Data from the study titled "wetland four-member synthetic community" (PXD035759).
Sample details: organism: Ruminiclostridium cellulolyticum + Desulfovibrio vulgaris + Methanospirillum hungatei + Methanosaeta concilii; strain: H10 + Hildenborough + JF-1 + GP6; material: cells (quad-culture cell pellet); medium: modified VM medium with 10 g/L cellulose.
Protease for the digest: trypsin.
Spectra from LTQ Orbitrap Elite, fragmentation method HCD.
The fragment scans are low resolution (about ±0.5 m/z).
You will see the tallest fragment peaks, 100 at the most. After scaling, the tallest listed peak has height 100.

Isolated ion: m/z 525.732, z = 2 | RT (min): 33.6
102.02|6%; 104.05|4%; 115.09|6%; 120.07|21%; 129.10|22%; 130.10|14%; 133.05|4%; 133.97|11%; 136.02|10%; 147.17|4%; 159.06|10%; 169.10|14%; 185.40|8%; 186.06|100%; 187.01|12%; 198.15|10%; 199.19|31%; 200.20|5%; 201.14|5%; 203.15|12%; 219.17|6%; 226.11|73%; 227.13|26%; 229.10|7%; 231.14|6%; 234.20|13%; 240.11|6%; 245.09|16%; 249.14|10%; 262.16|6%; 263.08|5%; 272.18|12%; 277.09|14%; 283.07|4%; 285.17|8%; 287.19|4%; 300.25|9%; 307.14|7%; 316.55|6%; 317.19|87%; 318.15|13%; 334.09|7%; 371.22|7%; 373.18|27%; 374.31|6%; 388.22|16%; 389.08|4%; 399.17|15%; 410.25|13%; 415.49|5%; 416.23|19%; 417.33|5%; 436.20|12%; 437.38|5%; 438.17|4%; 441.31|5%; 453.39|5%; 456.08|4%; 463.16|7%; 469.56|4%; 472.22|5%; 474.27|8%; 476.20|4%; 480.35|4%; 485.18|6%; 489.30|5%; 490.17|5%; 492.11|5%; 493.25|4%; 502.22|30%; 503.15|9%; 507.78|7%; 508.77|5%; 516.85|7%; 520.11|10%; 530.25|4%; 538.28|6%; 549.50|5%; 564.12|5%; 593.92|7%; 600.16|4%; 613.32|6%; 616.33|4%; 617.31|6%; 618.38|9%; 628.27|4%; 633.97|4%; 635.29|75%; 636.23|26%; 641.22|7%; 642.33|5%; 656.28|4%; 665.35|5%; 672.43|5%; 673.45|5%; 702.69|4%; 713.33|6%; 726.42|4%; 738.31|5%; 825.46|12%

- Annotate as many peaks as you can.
  y1 133.97 | y2 263.08 | y3 410.25 | y4 538.28 | y5 635.29 | b2 186.06 | b3 317.19 | b4 416.23 | y2-18 245.09 | y5-18 617.31 | b2-17 169.10 | b3-17 300.25 | b4-17 399.17 | a4 388.22 | immonium M 104.05 | immonium F 120.07 | b4 13C 417.33 | y5 13C 636.23

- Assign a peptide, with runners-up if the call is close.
  GQMVPQFED
Probability correct: 0.99

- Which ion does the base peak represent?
  The peak at m/z 186.06 is assigned to b2, which represents the first 2 residues (GQ), charge 1+.

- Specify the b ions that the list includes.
  b2, b3 and b4.

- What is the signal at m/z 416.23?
  Assignment for m/z 416.23: b4, i.e. the first 4 residues (GQMV), charge 1+.